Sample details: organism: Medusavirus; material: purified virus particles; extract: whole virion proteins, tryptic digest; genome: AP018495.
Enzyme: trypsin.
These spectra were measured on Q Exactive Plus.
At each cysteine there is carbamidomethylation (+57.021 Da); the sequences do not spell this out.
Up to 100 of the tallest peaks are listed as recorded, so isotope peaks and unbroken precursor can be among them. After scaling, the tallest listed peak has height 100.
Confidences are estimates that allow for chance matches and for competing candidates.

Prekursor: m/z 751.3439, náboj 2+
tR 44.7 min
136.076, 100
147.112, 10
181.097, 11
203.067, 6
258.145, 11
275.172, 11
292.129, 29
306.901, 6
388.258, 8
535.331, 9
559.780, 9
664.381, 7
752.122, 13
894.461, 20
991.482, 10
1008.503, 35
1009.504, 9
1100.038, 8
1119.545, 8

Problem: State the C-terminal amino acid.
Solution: K, lysine.

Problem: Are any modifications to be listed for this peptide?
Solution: Negative.

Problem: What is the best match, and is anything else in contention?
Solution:
  SDYQNTEEFLQK: 99%

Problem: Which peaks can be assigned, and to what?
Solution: 136.08 = Imm-Y; 147.11 = y1; 203.07 = b2; 258.15 = y2-NH3; 275.17 = y2; 292.13 = int(YQ); 388.26 = y3; 535.33 = y4; 559.78 = y9-H2O^2+; 894.46 = y7; 991.48 = y8-NH3; 1008.50 = y8; 1009.50 = y8 M+1; 1119.55 = y9-NH3